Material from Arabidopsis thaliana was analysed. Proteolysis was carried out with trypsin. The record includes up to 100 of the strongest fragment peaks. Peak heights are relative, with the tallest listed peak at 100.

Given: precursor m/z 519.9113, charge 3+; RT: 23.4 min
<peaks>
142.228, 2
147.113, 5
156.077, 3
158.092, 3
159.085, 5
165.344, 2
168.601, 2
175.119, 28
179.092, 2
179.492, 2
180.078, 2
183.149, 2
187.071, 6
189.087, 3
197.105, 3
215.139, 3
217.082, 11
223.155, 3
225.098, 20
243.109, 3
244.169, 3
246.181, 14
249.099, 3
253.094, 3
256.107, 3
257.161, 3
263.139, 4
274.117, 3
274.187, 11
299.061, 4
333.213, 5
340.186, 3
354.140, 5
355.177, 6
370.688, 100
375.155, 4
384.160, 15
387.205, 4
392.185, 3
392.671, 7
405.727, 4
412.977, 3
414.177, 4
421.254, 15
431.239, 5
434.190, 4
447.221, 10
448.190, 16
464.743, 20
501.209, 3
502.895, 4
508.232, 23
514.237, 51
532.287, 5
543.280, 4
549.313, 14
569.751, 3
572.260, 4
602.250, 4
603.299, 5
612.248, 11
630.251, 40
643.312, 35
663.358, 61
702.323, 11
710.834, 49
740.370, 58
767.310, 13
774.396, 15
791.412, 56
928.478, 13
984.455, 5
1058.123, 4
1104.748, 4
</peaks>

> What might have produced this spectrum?
HSEFEHQNQFVR
ID confidence: high, 99%
Other candidates: none in contention

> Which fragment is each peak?
mz,ion
175.119,y1+
274.187,y2+
421.254,y3+
549.313,y4+
663.358,y5+
791.412,y6+
928.478,y7+
464.743,y7++
710.834,y11++
225.098,b2+
354.140,b3+
501.209,b4+
630.251,b5+
767.310,b6+
384.160,b6++
448.190,b7++
158.092,y1-NH3+
257.161,y2-NH3+
532.287,y4-NH3+
774.396,y6-NH3+
702.323,y11-NH3++
612.248,b5-H2O+
375.155,b6-H2O++
197.105,a2+
514.237,prec-NH3+++
189.087,int SE-CO
217.082,int SE
243.109,int QN
414.177,int FEH

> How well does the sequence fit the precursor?
Since the calculated m/z is 519.9113, the error works out to 0.0 ppm.

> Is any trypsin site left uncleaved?
The peptide contains none.